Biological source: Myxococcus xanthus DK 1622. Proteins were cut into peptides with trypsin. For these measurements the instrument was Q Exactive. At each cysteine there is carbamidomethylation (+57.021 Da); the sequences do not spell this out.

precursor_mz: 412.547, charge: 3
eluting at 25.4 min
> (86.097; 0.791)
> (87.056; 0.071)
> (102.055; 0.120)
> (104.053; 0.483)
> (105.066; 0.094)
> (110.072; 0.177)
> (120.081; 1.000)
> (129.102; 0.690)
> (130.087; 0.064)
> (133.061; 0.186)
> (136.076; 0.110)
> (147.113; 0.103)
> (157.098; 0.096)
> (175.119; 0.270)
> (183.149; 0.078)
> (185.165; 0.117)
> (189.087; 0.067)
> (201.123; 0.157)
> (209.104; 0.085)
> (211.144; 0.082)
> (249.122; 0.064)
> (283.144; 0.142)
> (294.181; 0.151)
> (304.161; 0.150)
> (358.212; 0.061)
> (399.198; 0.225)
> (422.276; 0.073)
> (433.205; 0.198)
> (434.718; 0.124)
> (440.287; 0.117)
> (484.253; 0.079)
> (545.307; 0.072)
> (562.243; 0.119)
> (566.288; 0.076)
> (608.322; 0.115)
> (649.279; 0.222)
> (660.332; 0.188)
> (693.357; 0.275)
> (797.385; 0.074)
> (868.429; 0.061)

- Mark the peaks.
  175.119 = y1 +R; 304.161 = y2 +E; 433.205 = y3 +E; 562.243 = y4 +E; 649.279 = y5 +S; 440.287 = b4; 294.181 = b5++ +F; 422.276 = b4-H2O; 183.149 = internal-PL-CO; 211.144 = internal-PL; 358.212 = internal-PLF; 86.097 = immonium L/I; 102.055 = immonium E; 120.081 = immonium F

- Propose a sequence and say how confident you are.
  KTPLFSEEER
Reliability: 0.99

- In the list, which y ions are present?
  y1, y2, y3, y4 and y5.